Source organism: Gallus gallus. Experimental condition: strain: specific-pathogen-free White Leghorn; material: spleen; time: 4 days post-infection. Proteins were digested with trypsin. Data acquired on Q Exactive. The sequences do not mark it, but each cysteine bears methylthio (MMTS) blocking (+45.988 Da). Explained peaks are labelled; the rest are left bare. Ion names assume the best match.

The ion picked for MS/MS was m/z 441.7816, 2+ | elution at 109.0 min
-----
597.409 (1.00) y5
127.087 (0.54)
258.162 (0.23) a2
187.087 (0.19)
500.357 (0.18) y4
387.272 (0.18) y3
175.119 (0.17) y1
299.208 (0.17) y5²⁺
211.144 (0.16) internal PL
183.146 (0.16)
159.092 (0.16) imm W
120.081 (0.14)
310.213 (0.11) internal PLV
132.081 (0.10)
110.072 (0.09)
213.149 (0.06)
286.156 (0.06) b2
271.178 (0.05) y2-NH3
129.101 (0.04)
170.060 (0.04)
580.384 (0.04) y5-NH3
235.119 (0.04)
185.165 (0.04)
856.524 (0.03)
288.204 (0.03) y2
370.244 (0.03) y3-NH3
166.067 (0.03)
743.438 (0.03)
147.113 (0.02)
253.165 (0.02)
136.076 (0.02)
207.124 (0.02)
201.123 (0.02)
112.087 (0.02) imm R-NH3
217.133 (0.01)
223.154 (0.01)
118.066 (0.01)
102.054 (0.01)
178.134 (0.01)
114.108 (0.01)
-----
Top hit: VWPLVIR
Match confidence: near certain, 99%
Mods: none
Mass error: -0.1 ppm
Bonds covered: 5 of 6